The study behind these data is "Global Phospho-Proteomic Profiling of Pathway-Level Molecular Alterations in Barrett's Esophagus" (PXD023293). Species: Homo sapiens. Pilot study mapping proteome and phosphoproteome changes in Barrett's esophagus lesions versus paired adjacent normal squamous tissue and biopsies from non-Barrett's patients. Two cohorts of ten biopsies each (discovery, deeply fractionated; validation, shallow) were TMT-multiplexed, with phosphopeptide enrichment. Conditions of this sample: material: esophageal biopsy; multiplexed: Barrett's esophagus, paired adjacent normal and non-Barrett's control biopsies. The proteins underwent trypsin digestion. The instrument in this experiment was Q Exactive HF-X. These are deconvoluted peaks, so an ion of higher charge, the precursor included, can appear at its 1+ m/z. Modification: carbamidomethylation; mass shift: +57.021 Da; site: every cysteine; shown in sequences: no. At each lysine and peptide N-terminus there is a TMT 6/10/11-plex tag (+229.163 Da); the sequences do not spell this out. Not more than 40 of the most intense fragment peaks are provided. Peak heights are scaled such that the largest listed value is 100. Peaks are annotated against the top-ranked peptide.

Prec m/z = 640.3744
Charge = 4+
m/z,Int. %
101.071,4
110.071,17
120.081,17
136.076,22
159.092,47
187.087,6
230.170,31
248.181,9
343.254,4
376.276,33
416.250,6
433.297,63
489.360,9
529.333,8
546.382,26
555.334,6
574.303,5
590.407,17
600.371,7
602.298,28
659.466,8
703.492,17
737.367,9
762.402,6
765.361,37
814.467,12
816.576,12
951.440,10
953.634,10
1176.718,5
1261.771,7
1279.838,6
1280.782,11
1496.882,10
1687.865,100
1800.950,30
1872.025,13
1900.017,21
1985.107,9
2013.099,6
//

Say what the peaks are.
y1 +K 376.276 | y2 +G 433.297 | y3 +L 546.382 | y4 +L 659.466 | b1 +W 416.250 | b2 +L 529.333 | b3 +A 600.371 | b5 +VD 814.467 | b12 1687.865 | b13 +I 1800.950 | b14 +V 1900.017 | b15 +L 2013.099 | a14 1872.025 | a15 1985.107 | imm(Y) 136.076 | imm(W) 159.092 | tag ion 230.170

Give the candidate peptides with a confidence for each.
WLAVDYENVRPDIVLLGK - 0.99

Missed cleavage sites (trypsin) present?
Missed sites: 0.

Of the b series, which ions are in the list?
b1, b2, b3, b5, b12, b13, b14 and b15.

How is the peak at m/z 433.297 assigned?
It is y2 at m/z 433.297: the last 2 residues (GK), charge 1+.